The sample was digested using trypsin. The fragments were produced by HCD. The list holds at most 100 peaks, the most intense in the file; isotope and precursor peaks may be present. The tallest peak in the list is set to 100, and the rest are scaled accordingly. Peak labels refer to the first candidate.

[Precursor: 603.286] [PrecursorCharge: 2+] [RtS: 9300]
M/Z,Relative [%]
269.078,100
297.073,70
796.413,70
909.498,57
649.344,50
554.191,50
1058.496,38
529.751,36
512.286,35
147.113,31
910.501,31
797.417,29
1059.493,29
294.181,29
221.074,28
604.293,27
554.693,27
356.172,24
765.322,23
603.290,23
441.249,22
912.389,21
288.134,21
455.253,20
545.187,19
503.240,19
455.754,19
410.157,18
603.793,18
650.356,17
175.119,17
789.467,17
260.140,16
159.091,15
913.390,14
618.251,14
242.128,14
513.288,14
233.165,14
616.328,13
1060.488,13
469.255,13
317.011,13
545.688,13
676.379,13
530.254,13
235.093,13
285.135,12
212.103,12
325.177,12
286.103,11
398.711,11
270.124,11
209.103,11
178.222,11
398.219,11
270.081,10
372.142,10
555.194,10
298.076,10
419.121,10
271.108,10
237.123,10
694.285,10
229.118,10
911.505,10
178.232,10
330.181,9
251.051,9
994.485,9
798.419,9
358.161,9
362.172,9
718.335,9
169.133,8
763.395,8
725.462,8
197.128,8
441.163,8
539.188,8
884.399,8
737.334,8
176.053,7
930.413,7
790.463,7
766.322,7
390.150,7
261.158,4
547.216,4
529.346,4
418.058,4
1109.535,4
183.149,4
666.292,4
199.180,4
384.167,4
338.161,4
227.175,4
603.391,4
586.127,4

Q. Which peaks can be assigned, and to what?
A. 269.078 a2, 297.073 b2, 796.413 y6, 909.498 y7, 649.344 y5, 1058.496 y8, 529.751 y8^2, 512.286 y4, 147.113 y1, 910.501 y7 isotope, 797.417 y6 isotope, 1059.493 y8 isotope, 294.181 y2, 604.293 p^2 2nd isotope, 356.172 int FHA, 765.322 b6, 603.290 p^2, 441.249 y3, 912.389 b7, 455.253 y7^2, 503.240 int FHAF, 455.754 y7^2 isotope, 410.157 b3, 603.793 p^2 isotope, 913.390 b7 isotope, 513.288 y4 isotope, 233.165 int LF-28, 1060.488 y8 2nd isotope, 469.255 int LFHA, 530.254 y8^2 isotope, 285.135 int FH, 325.177 y5^2, 398.711 y6^2, 209.103 int HA, 398.219 int LFH, 270.081 a2 isotope, 298.076 b2 isotope, 694.285 b5, 911.505 y7 2nd isotope, 798.419 y6 2nd isotope, 884.399 a7, 766.322 b6 isotope, 261.158 int LF, 547.216 int C[+45.9877]LFH, 666.292 a5

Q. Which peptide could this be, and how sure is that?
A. FC[+45.9877]LFHAFFK
How sure: 99%

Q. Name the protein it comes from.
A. Myb-binding protein 1A (Mybbp1a, Q7TPV4), residues 476 to 484.

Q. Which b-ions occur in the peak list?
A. b2, b3, b5, b6 and b7.

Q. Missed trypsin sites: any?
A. Zero.

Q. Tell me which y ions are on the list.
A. y1, y2, y3, y4, y5, y6, y7 and y8.